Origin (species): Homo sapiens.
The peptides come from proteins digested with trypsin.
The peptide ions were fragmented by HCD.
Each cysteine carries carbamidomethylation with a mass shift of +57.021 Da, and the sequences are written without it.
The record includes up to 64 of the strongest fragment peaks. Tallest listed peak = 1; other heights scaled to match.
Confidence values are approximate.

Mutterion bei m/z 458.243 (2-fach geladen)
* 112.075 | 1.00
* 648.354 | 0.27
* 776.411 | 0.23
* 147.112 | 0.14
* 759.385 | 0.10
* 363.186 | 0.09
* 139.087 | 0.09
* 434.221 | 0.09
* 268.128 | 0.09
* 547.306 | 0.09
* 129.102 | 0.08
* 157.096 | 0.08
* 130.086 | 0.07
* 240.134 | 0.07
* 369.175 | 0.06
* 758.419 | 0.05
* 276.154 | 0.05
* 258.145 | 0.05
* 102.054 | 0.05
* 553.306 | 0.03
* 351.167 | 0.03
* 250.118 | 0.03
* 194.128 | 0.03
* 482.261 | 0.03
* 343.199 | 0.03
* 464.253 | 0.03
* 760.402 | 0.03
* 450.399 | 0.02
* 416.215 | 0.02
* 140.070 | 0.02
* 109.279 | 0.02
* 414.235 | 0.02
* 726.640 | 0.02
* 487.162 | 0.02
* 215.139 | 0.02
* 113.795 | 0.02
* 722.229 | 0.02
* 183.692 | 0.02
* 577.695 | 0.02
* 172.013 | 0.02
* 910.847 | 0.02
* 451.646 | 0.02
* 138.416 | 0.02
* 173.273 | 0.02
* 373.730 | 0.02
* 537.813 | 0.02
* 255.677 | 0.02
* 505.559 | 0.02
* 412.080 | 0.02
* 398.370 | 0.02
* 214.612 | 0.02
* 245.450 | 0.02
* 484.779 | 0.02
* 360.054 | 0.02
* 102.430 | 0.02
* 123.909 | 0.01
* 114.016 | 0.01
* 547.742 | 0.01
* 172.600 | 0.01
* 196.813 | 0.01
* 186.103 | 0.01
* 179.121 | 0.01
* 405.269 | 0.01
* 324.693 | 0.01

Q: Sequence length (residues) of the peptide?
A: 8 amino acid residues.

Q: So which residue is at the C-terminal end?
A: K (lysine).

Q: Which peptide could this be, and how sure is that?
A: (+42.01)-PQTLASEK (prob. 0.99)

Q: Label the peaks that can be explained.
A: a1 112.075, y6 648.354, y7 776.411, y1 147.112, y7-NH3 759.385, y3 363.186, y4 434.221, b2 268.128, y5 547.306, y1-H2O 129.102, y1-NH3 130.086, a2 240.134, b3 369.175, y2 276.154, y2-H2O 258.145, immonium E 102.054, b3-H2O 351.167, b2-H2O 250.118, b4 482.261, internal QTL 343.199, b4-H2O 464.253, y4-H2O 416.215, b1 140.070, internal QTLA 414.235, internal TL 215.139